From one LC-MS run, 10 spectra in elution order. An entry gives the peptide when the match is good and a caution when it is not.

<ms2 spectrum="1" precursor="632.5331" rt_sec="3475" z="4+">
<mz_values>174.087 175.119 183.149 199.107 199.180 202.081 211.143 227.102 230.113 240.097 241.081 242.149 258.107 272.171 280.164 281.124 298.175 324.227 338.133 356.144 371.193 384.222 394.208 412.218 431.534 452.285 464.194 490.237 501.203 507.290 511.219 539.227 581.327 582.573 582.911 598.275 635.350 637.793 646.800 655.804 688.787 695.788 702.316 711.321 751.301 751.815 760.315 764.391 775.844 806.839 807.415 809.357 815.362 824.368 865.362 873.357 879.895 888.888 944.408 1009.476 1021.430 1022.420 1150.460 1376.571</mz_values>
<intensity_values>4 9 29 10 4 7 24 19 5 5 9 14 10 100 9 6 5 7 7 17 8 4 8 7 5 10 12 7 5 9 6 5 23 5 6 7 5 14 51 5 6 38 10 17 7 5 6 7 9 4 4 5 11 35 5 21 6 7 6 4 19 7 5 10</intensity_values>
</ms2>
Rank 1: GGSPIIQEPEEPSEHREESS[+79.9663]PR, probability 85%; alternatively GGSPIIQEPEEPSEHREES[+79.9663]SPR, probability 10%
The doubt is over which residue is modified.
Matched peaks for the leading candidate:
174.087 → a3
175.119 → y1
183.149 → int(PI-CO)
199.107 → int(EP-CO)
202.081 → b3
211.143 → int(PI)
227.102 → int(EP)
230.113 → int(QE-CO)
240.097 → int(QE-H2O)
242.149 → int(IQ)
258.107 → int(QE)
272.171 → y2
280.164 → int(SPI-H2O)
281.124 → b4-H2O
298.175 → int(SPI)
324.227 → int(PII)
338.133 → int(EPE-H2O)
356.144 → int(EPE)
371.193 → int(IQE)
384.222 → a5
394.208 → b5-H2O
412.218 → b5
452.285 → int(PIIQ)
464.194 → y11+++
490.237 → y8-H3PO4++
507.290 → b6-H2O
539.227 → y8++
581.327 → int(PIIQE)
582.573 → y14+++
582.911 → y14+++ M+1
598.275 → y10-H3PO4++
635.350 → b7-H2O
646.800 → y11-H3PO4++
695.788 → y11++
711.321 → y12-H3PO4++
751.301 → y12-H2O++
760.315 → y12++
764.391 → b8-H2O
775.844 → y13-H3PO4++
824.368 → y14-H3PO4++
873.357 → y14++
888.888 → y15-H3PO4++

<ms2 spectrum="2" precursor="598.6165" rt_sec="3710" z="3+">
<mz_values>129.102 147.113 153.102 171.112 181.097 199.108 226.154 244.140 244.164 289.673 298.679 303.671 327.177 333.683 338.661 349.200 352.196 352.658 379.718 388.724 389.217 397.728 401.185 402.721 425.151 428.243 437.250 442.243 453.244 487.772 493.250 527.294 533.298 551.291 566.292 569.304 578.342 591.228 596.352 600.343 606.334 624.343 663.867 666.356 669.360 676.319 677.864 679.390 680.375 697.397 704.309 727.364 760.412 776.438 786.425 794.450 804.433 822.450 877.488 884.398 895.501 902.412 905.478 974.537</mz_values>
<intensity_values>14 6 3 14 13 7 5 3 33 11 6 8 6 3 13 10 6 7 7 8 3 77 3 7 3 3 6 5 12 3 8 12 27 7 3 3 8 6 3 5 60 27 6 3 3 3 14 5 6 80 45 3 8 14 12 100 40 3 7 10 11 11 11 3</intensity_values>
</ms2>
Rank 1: SRT[+79.9663]PS[+79.9663]LPTPPAREPK, probability 50%; alternatively SRT[+79.9663]PSLPT[+79.9663]PPAREPK, probability 30%; alternatively S[+79.9663]RTPS[+79.9663]LPTPPAREPK, probability 15%
The doubt is over which residue is modified.
Matched peaks for the leading candidate:
129.102 → y1-H2O
147.113 → y1
171.112 → int(PT-CO)
181.097 → int(PT-H2O)
199.108 → int(PT)
226.154 → y2-H2O
244.140 → b2
244.164 → y2
327.177 → b3-H3PO4
349.200 → y6++
352.658 → b6-H3PO4++
388.724 → y7-H2O++
389.217 → y7-NH3++
397.728 → y7++
401.185 → b7-H3PO4++
425.151 → b3
487.772 → y9-H2O++
551.291 → int(PPARE)
591.228 → b5-H3PO4
600.343 → y5
679.390 → y6-H2O
680.375 → y6-NH3
697.397 → y6
704.309 → b6-H3PO4
776.438 → y7-H2O
794.450 → y7
877.488 → y8-H2O
895.501 → y8
902.412 → b8-H3PO4
974.537 → y9-H2O

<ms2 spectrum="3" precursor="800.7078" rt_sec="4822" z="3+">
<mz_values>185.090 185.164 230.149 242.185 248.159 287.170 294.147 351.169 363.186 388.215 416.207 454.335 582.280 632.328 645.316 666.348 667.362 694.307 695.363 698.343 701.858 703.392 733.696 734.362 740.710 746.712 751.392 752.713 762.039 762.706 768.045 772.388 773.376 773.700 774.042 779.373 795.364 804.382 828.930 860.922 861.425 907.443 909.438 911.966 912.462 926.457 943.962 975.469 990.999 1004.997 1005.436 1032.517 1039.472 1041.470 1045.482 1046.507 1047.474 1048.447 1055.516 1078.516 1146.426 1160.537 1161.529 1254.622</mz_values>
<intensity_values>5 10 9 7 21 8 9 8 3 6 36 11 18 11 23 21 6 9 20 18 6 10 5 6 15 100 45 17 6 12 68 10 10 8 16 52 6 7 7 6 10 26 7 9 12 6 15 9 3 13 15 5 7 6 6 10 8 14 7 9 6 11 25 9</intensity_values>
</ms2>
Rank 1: MQRPS[+79.9663]LPDLSRPNTTSSTGM[+15.9949]K, probability 90%
Matched peaks:
230.149 → y2-CH4SO
287.170 → y3-CH4SO
294.147 → y2
351.169 → y3
388.215 → a3
416.207 → b3
582.280 → b5-H3PO4
632.328 → b11-H3PO4++
666.348 → y13-CH4SO++
695.363 → b6-H3PO4
698.343 → y13++
768.045 → p-H3PO4+++
772.388 → y15-CH4SO++
779.373 → p-CH4SO+++
804.382 → y15++
828.930 → y16-CH4SO++
860.922 → y16++
861.425 → y16++ M+1
907.443 → b8-H3PO4
943.962 → y18-H3PO4++
975.469 → y10-CH4SO
1004.997 → b19-H3PO4++
1005.436 → b8
1039.472 → y10
1045.482 → b19-NH3++
1078.516 → b20-H3PO4++

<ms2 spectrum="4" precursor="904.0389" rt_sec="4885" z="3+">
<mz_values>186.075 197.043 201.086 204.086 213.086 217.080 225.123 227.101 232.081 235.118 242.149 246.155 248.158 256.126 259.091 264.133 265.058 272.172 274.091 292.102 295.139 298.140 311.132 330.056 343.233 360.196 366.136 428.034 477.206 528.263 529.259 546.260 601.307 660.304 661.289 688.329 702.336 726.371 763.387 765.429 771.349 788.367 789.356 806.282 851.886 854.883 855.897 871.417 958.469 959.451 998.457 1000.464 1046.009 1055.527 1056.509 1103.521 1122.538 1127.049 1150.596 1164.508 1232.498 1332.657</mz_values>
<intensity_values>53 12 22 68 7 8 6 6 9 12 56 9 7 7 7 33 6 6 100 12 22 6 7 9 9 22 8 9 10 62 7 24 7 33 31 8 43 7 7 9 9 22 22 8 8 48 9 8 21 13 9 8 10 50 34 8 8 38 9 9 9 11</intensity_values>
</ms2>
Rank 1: LQSTEFS[+79.9663]PSGSETGS[+79.9663]PGLQNGEGQR, probability 20%; alternatively LQSTEFS[+79.9663]PSGSET[+79.9663]GSPGLQNGEGQR, probability 10%; alternatively LQS[+79.9663]TEFSPSGSETGS[+79.9663]PGLQNGEGQR, probability 10%; alternatively LQS[+79.9663]TEFS[+79.9663]PSGSETGSPGLQNGEGQR, probability 5%
The doubt is over which residue is modified.
Matched peaks for the leading candidate:
225.123 → b2-NH3
242.149 → b2
360.196 → y3
528.263 → y10++
546.260 → y5
660.304 → y6
688.329 → b6-H2O
788.367 → y7
958.469 → y9
959.451 → b9-H3PO4
1055.527 → y10

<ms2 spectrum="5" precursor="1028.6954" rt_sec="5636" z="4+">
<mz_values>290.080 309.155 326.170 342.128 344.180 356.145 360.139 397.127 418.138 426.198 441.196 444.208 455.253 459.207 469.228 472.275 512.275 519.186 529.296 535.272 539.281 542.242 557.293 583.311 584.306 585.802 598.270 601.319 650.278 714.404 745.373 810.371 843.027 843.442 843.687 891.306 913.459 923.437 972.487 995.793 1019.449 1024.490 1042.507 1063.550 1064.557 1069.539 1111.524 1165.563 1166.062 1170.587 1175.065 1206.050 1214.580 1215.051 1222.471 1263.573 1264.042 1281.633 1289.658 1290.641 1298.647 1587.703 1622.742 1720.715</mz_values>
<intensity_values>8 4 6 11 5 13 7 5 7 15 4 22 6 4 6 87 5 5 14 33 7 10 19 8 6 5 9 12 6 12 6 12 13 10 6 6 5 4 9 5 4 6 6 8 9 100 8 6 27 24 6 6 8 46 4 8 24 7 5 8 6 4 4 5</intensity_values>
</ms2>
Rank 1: ETEVTKGPAES[+79.9663]PDEGITTTEGEGEC[+57.0215]EQTPEELEPVEK, probability 85%
Matched peaks:
290.080 → int(EC[+57.0215])
326.170 → int(EPV)
342.128 → b3-H2O
356.145 → int(PEE)
360.139 → b3
418.138 → int(C[+57.0215]EQ)
441.196 → b4-H2O
455.253 → y4-NH3
459.207 → b4
469.228 → int(PEEL)
472.275 → y4
519.186 → int(C[+57.0215]EQT)
535.272 → y9++
542.242 → b5-H2O
583.311 → y5-H2O
585.802 → y10++
598.270 → int(PEELE)
601.319 → y5
714.404 → y6
745.373 → b7
843.442 → y7
913.459 → b9
972.487 → y8
1024.490 → b10-H2O
1042.507 → b10
1069.539 → y9
1111.524 → b11-H3PO4
1170.587 → y10
1298.647 → y11
1587.703 → y13
1622.742 → b16-H3PO4
1720.715 → b16

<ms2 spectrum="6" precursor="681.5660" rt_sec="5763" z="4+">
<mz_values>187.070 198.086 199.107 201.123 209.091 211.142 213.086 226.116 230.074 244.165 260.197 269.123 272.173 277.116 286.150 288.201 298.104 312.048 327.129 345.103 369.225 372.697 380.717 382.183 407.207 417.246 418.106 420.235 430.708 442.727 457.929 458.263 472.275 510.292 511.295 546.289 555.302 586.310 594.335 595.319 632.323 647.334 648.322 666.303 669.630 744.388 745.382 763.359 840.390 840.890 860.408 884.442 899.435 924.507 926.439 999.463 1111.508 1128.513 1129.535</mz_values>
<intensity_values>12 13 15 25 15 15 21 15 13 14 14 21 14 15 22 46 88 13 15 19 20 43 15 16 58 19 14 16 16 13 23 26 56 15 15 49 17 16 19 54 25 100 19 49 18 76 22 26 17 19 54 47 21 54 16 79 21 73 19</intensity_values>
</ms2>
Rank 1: ERPKT[+79.9663]PPSNLSPIEDAS[+79.9663]PTEELR, probability 45%; alternatively ERPKTPPSNLS[+79.9663]PIEDAS[+79.9663]PTEELR, probability 40%; alternatively ERPKTPPS[+79.9663]NLSPIEDAS[+79.9663]PTEELR, probability 15%
The doubt is over which residue is modified.
Matched peaks for the leading candidate:
187.070 → int(DA)
199.107 → int(PT)
201.123 → int(LS)
211.142 → int(PI)
269.123 → b2-NH3
286.150 → b2
288.201 → y2
372.697 → y6++
407.207 → y7-H3PO4++
417.246 → y3
442.727 → y8-H3PO4++
511.295 → b4
546.289 → y4
594.335 → b5-H3PO4
595.319 → b11-H3PO4++
647.334 → y5
744.388 → y6
884.442 → y8-H3PO4
999.463 → y9-H3PO4
1128.513 → y10-H3PO4

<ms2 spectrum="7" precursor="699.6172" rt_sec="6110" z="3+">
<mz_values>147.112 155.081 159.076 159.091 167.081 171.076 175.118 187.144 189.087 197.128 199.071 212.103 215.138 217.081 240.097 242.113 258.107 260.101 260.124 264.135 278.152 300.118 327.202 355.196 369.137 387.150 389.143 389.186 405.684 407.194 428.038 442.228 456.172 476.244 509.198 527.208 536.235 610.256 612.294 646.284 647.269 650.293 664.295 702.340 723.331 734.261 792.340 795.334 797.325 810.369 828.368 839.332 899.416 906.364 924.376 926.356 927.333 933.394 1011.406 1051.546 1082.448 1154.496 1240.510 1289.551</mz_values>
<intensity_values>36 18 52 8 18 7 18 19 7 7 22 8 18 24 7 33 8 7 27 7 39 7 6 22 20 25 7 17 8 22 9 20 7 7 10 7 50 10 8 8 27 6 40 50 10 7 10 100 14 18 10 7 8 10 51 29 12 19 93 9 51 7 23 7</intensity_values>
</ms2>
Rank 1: SATLS[+79.9663]STESAASEMQEEMK, probability 50%; alternatively SATLSS[+79.9663]TESAASEMQEEMK, probability 30%; alternatively SATLSST[+79.9663]ESAASEMQEEMK, probability 15%
The doubt is over which residue is modified.
Matched peaks for the leading candidate:
147.112 → y1
159.076 → b2
171.076 → int(ST-H2O)
187.144 → int(TL-CO)
189.087 → int(ST)
197.128 → int(TL-H2O)
199.071 → int(ES-H2O)
215.138 → int(TL)
217.081 → int(ES)
240.097 → int(QE-H2O)
242.113 → b3-H2O
258.107 → int(QE)
260.124 → b3
278.152 → y2
355.196 → b4-H2O
369.137 → int(QEE-H2O)
387.150 → int(QEE)
389.186 → y3-H2O
407.194 → y3
442.228 → b5-H3PO4
536.235 → y4
646.284 → y5-H2O
647.269 → y5-NH3
664.295 → y5
795.334 → y6
906.364 → y7-H2O
924.376 → y7
1011.406 → y8
1082.448 → y9
1240.510 → y11

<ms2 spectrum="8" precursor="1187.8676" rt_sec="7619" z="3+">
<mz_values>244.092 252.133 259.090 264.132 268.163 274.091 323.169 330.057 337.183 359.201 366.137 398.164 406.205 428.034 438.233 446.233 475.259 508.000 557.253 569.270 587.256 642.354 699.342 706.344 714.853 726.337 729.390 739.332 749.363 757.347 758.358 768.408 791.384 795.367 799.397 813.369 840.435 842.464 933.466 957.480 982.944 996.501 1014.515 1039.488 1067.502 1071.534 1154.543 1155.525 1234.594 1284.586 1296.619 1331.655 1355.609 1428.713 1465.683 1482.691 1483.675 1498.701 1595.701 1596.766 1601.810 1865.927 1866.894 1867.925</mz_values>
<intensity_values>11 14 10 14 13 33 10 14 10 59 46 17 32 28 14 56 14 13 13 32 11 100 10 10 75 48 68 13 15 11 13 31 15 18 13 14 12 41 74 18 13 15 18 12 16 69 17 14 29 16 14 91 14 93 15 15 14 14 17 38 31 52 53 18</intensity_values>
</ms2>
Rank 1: SSPGLYTS[+79.9663]PGQDSLQPTAVS[+79.9663]PPYGGDISPVSPSR, probability 65%; alternatively SS[+79.9663]PGLYTSPGQDSLQPTAVS[+79.9663]PPYGGDISPVSPSR, probability 10%; alternatively SSPGLYTSPGQDS[+79.9663]LQPTAVS[+79.9663]PPYGGDISPVSPSR, probability 5%
The doubt is over which residue is modified.
Matched peaks for the leading candidate:
244.092 → int(QD)
268.163 → int(PGL)
359.201 → y3
398.164 → int(PGQD)
446.233 → y4
642.354 → y6
706.344 → b7
714.853 → y14++
729.390 → y7
749.363 → y15-H3PO4++
842.464 → y8
933.466 → y19-H3PO4++
957.480 → y9
996.501 → y10-H2O
1014.515 → y10
1071.534 → y11
1234.594 → y12
1296.619 → y25++
1331.655 → y13
1428.713 → y14
1595.701 → y15
1596.766 → y31-H3PO4++
1865.927 → y19-H3PO4
1866.894 → y18

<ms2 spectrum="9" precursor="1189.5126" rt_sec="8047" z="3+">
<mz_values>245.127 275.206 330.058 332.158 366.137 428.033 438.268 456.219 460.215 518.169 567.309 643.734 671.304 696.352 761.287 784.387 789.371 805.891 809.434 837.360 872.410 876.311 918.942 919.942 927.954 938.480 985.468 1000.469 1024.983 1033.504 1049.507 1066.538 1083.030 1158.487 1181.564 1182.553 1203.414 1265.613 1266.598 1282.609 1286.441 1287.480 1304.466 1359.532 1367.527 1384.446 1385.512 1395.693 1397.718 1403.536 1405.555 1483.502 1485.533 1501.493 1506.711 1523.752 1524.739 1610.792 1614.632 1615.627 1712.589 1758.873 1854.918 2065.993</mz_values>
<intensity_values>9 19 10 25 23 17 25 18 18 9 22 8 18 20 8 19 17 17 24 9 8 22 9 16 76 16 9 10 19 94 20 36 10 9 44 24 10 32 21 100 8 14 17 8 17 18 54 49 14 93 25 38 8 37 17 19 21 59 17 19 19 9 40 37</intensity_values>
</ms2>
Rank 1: GDEDTKDDS[+79.9663]EETVPNPFSQLTDQELEEYKK, probability 98%
Matched peaks:
245.127 → int(PF)
275.206 → y2
332.158 → int(PFS)
438.268 → y3
456.219 → int(PNPF)
460.215 → int(PFSQ)
518.169 → b5
567.309 → y4
696.352 → y5
761.287 → b7
805.891 → y13++
809.434 → y6
876.311 → b8
918.942 → y15-H2O++
927.954 → y15++
938.480 → y7
1024.983 → y17-NH3++
1033.504 → y17++
1049.507 → y8-NH3
1066.538 → y8
1083.030 → y18++
1181.564 → y9
1203.414 → b11-H3PO4
1282.609 → y10
1304.466 → b12-H3PO4
1384.446 → b12-H2O
1395.693 → y11
1403.536 → b13-H3PO4
1483.502 → b13-H2O
1501.493 → b13
1506.711 → y12-NH3
1523.752 → y12
1610.792 → y13
1614.632 → b15-H3PO4
1615.627 → b15-H3PO4 M+1
1712.589 → b15
1854.918 → y15
2065.993 → y17

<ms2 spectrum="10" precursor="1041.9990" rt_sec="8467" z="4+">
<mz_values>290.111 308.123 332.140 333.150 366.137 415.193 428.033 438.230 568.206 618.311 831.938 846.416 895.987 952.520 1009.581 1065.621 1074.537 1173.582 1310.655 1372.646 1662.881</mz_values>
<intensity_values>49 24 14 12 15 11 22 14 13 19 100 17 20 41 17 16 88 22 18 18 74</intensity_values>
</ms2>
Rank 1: GSYMEVEDNRS[+79.9663]QVETDDLILKPGVVHVIDIDRGEEK, probability 60%; alternatively GSYMEVEDNRSQVET[+79.9663]DDLILKPGVVHVIDIDRGEEK, probability 30%
The doubt is over which residue is modified.
Matched peaks for the leading candidate:
290.111 → b3-H2O
308.123 → b3
568.206 → b5
618.311 → y5
831.938 → y15++
846.416 → y7
895.987 → y16++
952.520 → y17++
1065.621 → y19++
1074.537 → y9
1173.582 → y10
1310.655 → y11
1662.881 → y15

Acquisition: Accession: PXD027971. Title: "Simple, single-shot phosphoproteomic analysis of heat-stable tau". Species listed for the study: Macaca mulatta and Rattus norvegicus. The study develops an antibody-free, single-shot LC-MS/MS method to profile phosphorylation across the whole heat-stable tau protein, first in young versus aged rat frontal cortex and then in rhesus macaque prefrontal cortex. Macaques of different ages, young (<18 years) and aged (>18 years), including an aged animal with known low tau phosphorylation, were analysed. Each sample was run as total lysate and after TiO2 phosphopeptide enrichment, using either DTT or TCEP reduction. The sample: material: dorsolateral prefrontal cortex; time: 7 years of age; age group: young; extract: heat-stable fraction, TiO2 phosphopeptide enrichment. The peptides result from digestion with trypsin. Recorded on Q Exactive.